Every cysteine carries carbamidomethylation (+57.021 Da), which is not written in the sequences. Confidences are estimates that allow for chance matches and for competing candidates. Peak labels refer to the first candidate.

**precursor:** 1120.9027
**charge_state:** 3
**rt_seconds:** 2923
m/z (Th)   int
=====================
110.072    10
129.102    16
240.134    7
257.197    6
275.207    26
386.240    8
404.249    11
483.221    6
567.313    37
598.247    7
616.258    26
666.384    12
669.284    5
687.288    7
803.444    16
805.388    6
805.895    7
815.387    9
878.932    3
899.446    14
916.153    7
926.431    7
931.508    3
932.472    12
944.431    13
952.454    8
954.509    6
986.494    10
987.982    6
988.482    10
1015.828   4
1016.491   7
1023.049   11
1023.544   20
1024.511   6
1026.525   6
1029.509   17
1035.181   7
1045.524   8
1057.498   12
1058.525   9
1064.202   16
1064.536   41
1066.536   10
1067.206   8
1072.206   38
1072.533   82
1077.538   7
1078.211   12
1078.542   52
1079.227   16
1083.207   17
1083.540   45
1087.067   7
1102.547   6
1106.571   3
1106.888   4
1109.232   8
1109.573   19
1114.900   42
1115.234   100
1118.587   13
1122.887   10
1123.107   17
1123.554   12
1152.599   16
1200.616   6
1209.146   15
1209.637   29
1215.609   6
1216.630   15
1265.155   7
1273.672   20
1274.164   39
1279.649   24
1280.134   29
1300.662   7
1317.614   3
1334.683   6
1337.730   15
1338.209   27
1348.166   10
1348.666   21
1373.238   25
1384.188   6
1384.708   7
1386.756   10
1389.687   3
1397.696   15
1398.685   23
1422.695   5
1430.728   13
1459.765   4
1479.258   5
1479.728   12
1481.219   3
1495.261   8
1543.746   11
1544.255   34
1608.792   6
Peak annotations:
275.207: y2 +KK
404.249: y3 +E
567.313: y4 +Y
666.384: y5 +V
803.444: y6 +H
931.508: y7 +Q
1216.630: y9 +VW
1386.756: y11 +GI
954.509: y15 2+
1023.049: y16 2+ +H
1087.067: y17 2+ +Q
1152.599: y18 2+ +M
1209.146: y19 2+ +I
1273.672: y20 2+ +E
1337.730: y21 2+ +K
1373.238: y22 2+ +A
1430.728: y23 2+ +D
1495.261: y24 2+ +E
1064.202: y27 3+ +GGS
1083.207: y28 3+ +G
616.258: b7
687.288: b8 +A
815.387: b9 +K
944.431: b10 +E
1057.498: b11 +I
805.388: b15 2+
878.932: b16 2+ +F
952.454: b17 2+ +F
987.982: b18 2+ +A
1016.491: b19 2+ +G
1215.609: b22 2+ +IVW
1279.649: b23 2+ +Q
1348.166: b24 2+ +H
1397.696: b25 2+ +V
1479.258: b26 2+ +Y
1543.746: b27 2+ +E
129.102: y1-H2O
257.197: y2-H2O
386.240: y3-H2O
1078.542: y17-NH3 2+
1200.616: y19-NH3 2+
1265.155: y20-NH3 2+
483.221: b6-H2O
598.247: b7-H2O
669.284: b8-H2O
926.431: b10-H2O
1064.536: b20-NH3 2+
1114.900: parent-H2O 3+
1115.234: parent-NH3 3+
110.072: H immonium
805.895: b15 2+ isotope
988.482: b18 2+ isotope
1023.544: y16 2+ isotope
1083.540: y28 3+ isotope
1209.637: y19 2+ isotope
1274.164: y20 2+ isotope
1348.666: b24 2+ isotope
1544.255: b27 2+ isotope
Proposed peptides:
1) LGGGSEDAKEIMQHRFFAGIVWQHVYEKK: 0.99
Theoretical neutral mass: 3359.6874 Da | Precursor error: -0.3 ppm | Share of listed intensity explained: 66% | Cleavages seen: 24 of 28 | Organism: Homo sapiens

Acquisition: Sample origin: Homo sapiens. Protease used: trypsin. Acquired with HCD fragmentation.